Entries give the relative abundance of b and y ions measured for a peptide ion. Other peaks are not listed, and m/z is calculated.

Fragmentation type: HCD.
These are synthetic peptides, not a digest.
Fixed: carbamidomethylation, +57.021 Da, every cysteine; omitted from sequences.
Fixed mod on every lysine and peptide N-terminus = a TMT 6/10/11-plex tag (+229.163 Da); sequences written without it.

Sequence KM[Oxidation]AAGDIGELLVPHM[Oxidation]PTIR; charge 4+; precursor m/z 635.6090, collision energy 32
- 175.1190 [0.03] "y1"
- 385.7025 [0.09] "y6++"
- 434.2289 [0.60] "y7++"
- 438.7725 [0.01] "b4++"
- 467.2832 [0.01] "b5++"
- 483.7631 [0.05] "y8++"
- 486.3035 [0.11] "y4"
- 524.7967 [0.13] "b6++"
- 581.3387 [0.12] "b7++"
- 596.8472 [0.02] "y10++"
- 609.8495 [0.15] "b8++"
- 633.3389 [0.08] "y5"
- 636.3657 [0.47] "b14+++"
- 674.3708 [1.00] "b9++"
- 685.3775 [0.02] "b15+++"
- 730.9128 [0.98] "b10++"
- 770.3978 [0.05] "y6"
- 787.4548 [0.52] "b11++"
- 836.9890 [0.15] "b12++"
- 867.4506 [0.44] "y7"
- 966.5189 [0.04] "y8"
- 1079.6030 [0.01] "y9"

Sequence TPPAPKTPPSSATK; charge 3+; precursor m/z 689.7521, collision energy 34
- 331.2179 [0.99] "b1"
- 376.2757 [0.09] "y1"
- 410.2423 [0.04] "y6++"
- 458.7687 [0.44] "y7++"
- 477.3234 [0.08] "y2"
- 525.3234 [0.02] "b3"
- 525.8392 [0.20] "b6++"
- 548.3605 [0.05] "y3"
- 576.3631 [0.68] "b7++"
- 596.3605 [0.14] "b4"
- 635.3926 [0.07] "y4"
- 716.9318 [0.02] "b10++"
- 722.4246 [0.06] "y5"
- 736.4479 [0.43] "y10++"
- 760.4479 [0.02] "b11++"
- 771.9664 [0.10] "y11++"
- 795.9664 [0.02] "b12++"
- 819.4774 [0.16] "y6"
- 820.4928 [0.18] "y12++"
- 846.4902 [0.02] "b13++"
- 869.0192 [1.00] "y13++"
- 916.5301 [0.42] "y7"
- 1017.5778 [0.06] "y8"
- 1050.6711 [0.01] "b6"
- 1151.7189 [0.03] "b7"

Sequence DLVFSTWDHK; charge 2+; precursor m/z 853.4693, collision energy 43
- 345.1971 [1.00] "b1"
- 376.2757 [0.51] "y1"
- 458.2812 [0.69] "b2"
- 513.3347 [0.67] "y2"
- 557.3496 [0.47] "b3"
- 628.3616 [0.09] "y3"
- 704.4180 [0.18] "b4"
- 791.4501 [0.09] "b5"
- 814.4409 [0.06] "y4"
- 892.4977 [0.04] "b6"
- 1149.5890 [0.04] "y7"
- 1193.6040 [0.06] "b8"

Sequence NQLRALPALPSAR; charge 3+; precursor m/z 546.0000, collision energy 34
- 175.1190 [1.00] "y1"
- 356.2110 [0.50] "y7++"
- 371.2321 [0.75] "b4++"
- 430.2408 [0.50] "y4"
- 463.2927 [0.50] "b6++"
- 472.2717 [0.25] "b2"
- 547.3376 [0.75] "b8++"
- 603.8796 [1.00] "b9++"
- 695.9221 [0.25] "b11++"
- 711.4148 [0.75] "y7"
- 741.4569 [0.50] "b4"

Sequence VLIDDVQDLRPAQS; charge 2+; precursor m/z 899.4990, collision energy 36
- 234.1084 [0.05] "y2"
- 305.1456 [0.02] "y3"
- 329.2386 [0.58] "b1"
- 402.1983 [0.18] "y4"
- 442.3227 [0.39] "b2"
- 555.4067 [0.16] "b3"
- 558.2994 [0.06] "y5"
- 670.4337 [0.24] "b4"
- 671.3835 [1.00] "y6"
- 698.9035 [0.11] "b10++"
- 782.9484 [0.01] "b12++"
- 785.4606 [0.31] "b5"
- 846.9777 [0.05] "b13++"
- 884.5291 [0.08] "b6"
- 914.4690 [0.03] "y8"
- 1012.5876 [0.04] "b7"
- 1013.5374 [0.17] "y9"
- 1127.6146 [0.19] "b8"
- 1128.5643 [0.15] "y10"
- 1240.6986 [0.02] "b9"
- 1243.5913 [0.05] "y11"
- 1356.6754 [0.04] "y12"
- 1469.7594 [0.05] "y13"

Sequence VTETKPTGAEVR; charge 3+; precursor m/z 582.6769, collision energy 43
- 175.1190 [0.65] "y1"
- 274.1874 [1.00] "y2"
- 329.2386 [0.30] "b1"
- 403.2299 [0.03] "y3"
- 430.2863 [0.10] "b2"
- 474.2671 [0.02] "y4"
- 509.3209 [0.33] "b5++"
- 543.8271 [0.05] "y8++"
- 559.3289 [0.14] "b3"
- 594.3509 [0.11] "y9++"
- 608.3711 [0.06] "b7++"
- 632.3362 [0.04] "y6"
- 636.8818 [0.20] "b8++"
- 660.3766 [0.09] "b4"
- 672.4004 [0.17] "b9++"
- 709.3961 [0.16] "y11++"
- 729.3890 [0.34] "y7"
- 736.9217 [0.23] "b10++"
- 786.4559 [0.08] "b11++"
- 1086.6469 [0.01] "y8"
- 1187.6946 [0.03] "y9"
- 1316.7372 [0.03] "y10"

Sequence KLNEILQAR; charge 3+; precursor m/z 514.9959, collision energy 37
- 175.1190 [0.40] "y1"
- 246.1561 [0.04] "y2"
- 294.2177 [0.18] "b1++"
- 350.7597 [0.08] "b2++"
- 374.2146 [0.07] "y3"
- 407.7812 [0.21] "b3++"
- 472.3025 [1.00] "b4++"
- 487.2987 [0.20] "y4"
- 528.8445 [0.80] "b5++"
- 585.3865 [0.55] "b6++"
- 587.4281 [0.04] "b1"
- 600.3828 [0.26] "y5"
- 649.4158 [0.33] "b7++"
- 684.9344 [0.23] "b8++"
- 729.4254 [0.13] "y6"
- 843.4683 [0.18] "y7"
- 943.5977 [0.05] "b4"
- 956.5524 [0.23] "y8"
- 1056.6818 [0.04] "b5"
- 1169.7659 [0.02] "b6"

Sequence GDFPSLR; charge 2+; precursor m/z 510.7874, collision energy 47
- 175.1190 [0.73] "y1"
- 287.1917 [0.08] "b1"
- 288.2030 [0.08] "y2"
- 375.2350 [0.03] "y3"
- 402.2186 [1.00] "b2"
- 472.2878 [0.10] "y4"
- 549.2870 [0.36] "b3"
- 619.3562 [0.19] "y5"
- 646.3398 [0.06] "b4"
- 733.3718 [0.03] "b5"
- 734.3832 [0.12] "y6"

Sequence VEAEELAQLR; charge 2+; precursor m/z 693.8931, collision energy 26
- 175.1190 [0.50] "y1"
- 329.2386 [0.50] "b1"
- 458.2812 [0.50] "b2"
- 600.3828 [0.50] "y5"
- 787.4035 [1.00] "b5"
- 900.4876 [0.50] "b6"
- 929.5051 [0.50] "y8"
- 971.5247 [0.50] "b7"
- 1058.5476 [1.00] "y9"
- 1099.5833 [0.50] "b8"

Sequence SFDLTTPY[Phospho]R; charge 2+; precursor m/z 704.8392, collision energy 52
- 175.1190 [0.46] "y1"
- 317.2022 [0.30] "b1"
- 418.1486 [0.04] "y2"
- 464.2707 [0.14] "b2"
- 515.2014 [0.14] "y3"
- 579.2976 [1.00] "b3"
- 616.2491 [0.03] "y4"
- 692.3817 [0.09] "b4"
- 717.2968 [0.01] "y5"
- 793.4293 [0.02] "b5"
- 830.3808 [0.04] "y6"

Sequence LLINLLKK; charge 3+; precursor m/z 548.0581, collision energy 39
- 343.2543 [0.48] "b1"
- 367.2704 [0.09] "y2++"
- 376.2757 [0.29] "y1"
- 423.8125 [0.09] "y3++"
- 456.3383 [0.40] "b2"
- 480.3545 [1.00] "y4++"
- 537.3760 [0.14] "y5++"
- 569.4224 [0.16] "b3"
- 593.9180 [0.27] "y6++"
- 633.9493 [0.05] "b7++"
- 650.4600 [0.19] "y7++"
- 683.4653 [0.08] "b4"
- 733.5336 [0.10] "y2"
- 796.5494 [0.03] "b5"
- 846.6177 [0.04] "y3"
- 1073.7446 [0.02] "y5"

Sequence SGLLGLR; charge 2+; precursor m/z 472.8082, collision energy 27
- 175.1190 [1.00] "y1"
- 487.3078 [0.33] "b3"
- 600.3918 [0.33] "b4"
- 657.4133 [0.67] "b5"
- 770.4974 [0.33] "b6"